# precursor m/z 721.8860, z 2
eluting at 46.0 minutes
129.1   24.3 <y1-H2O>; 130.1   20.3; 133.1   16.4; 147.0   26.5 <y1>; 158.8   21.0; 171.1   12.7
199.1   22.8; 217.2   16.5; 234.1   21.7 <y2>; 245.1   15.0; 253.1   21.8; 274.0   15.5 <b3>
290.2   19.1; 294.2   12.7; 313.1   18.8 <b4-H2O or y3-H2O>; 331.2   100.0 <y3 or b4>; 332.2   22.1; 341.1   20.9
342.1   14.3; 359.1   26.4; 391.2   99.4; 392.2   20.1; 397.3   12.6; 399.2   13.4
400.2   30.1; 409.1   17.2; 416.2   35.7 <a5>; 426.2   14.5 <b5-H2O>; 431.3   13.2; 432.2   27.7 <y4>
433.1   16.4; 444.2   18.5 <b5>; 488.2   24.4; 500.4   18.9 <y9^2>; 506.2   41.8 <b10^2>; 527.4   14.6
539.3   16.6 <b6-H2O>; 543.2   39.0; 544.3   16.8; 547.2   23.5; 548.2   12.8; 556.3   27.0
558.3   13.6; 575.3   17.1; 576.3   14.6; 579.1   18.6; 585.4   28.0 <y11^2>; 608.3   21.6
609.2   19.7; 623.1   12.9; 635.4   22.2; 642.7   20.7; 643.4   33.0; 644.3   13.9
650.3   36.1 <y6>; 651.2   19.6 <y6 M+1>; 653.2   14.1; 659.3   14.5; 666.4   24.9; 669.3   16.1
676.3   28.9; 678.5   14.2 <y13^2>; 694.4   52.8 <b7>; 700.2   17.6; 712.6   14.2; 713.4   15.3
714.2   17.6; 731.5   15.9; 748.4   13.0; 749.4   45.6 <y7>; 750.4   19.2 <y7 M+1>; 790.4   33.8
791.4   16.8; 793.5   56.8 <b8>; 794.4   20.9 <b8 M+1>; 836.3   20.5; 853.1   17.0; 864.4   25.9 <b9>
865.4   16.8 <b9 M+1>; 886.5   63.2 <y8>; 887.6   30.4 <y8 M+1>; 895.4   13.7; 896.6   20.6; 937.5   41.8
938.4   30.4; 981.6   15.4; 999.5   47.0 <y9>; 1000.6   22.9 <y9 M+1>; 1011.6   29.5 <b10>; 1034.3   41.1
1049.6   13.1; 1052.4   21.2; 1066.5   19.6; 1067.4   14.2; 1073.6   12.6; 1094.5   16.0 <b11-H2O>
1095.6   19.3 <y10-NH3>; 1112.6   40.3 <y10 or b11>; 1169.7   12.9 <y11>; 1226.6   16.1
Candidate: SADGLLHVAFTPSK (99%)
Modified residues: none | Explained intensity: 42% | Bonds covered: 10 of 13 | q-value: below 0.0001 | Residues whose order the peaks leave open: A2-D3, G4-L5, T11-P12

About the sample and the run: The sample is from Arabidopsis thaliana. The digest was prepared with trypsin. The spectra were recorded on Orbitrap Fusion. Low-resolution MS/MS; allow 0.5 m/z on fragment masses.